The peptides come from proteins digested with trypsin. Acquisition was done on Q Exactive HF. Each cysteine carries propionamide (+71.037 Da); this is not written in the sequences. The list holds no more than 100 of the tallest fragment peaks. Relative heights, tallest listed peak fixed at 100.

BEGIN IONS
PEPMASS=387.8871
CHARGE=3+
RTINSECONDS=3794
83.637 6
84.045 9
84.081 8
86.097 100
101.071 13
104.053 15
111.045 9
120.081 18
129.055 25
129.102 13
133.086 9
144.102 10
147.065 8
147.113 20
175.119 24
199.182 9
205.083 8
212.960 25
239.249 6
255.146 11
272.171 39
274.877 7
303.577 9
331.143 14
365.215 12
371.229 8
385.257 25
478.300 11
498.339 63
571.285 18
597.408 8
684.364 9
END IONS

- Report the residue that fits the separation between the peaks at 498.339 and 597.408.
  gap=99.069; residue=valine (V); residue mass=99.068

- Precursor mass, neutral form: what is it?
  1160.639 Da. Working: subtract the proton mass 1.00728 from the m/z, then multiply by 3.

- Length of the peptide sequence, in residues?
  It contains 10 residues.

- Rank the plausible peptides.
  MAQFSVLLPR [very strong]

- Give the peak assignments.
  175.119  y1
272.171  y2
385.257  y3
498.339  y4
597.408  y5
331.143  b3
255.146  y2-17
84.045  immonium Q-17
86.097  immonium L/I
101.071  immonium Q
104.053  immonium M
120.081  immonium F
Likely also present: DRLEGLLAFK (3+, m/z 387.89): y1 147.113, y3 365.215, y4 478.300, b5 571.285, b6 684.364